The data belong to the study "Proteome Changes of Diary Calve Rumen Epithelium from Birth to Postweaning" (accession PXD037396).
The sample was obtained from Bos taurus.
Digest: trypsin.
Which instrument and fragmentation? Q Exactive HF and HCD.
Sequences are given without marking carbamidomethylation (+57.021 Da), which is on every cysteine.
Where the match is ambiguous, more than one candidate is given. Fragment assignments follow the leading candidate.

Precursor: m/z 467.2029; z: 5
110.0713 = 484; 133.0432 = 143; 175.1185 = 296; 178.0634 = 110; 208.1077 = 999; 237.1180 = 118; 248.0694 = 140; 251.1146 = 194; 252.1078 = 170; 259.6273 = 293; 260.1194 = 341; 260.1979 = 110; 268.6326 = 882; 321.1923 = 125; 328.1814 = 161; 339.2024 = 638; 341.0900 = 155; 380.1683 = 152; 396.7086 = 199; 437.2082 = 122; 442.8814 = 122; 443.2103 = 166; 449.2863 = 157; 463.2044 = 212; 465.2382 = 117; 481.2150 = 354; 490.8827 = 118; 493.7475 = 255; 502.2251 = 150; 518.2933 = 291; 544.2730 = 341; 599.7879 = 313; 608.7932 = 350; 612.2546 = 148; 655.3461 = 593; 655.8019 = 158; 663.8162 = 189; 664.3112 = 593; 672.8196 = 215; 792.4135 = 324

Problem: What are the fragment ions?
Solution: 655.3461 y5 | 664.3112 y11-NH3^2 | 110.0713 H immonium | 481.2150 b5 | 608.7932 y10^2 | 544.2730 y9^2 | 792.4135 y6 | 599.7879 y10-H2O^2 | 175.1185 y1 | 518.2933 y4 | 493.7475 y8^2 | 672.8196 y11^2 | 463.2044 b5-H2O | 396.7086 y6^2 | 663.8162 y11-H2O^2 | 252.1078 b3 | 328.1814 y5^2 | 380.1683 b4 | 502.2251 y12^3 | 612.2546 b6 | 133.0432 C(cam) immonium | 248.0694 internal-SC | 465.2382 y7^2

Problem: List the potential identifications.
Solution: GGHQTMESCQETGHHHTLER
Confidence: very high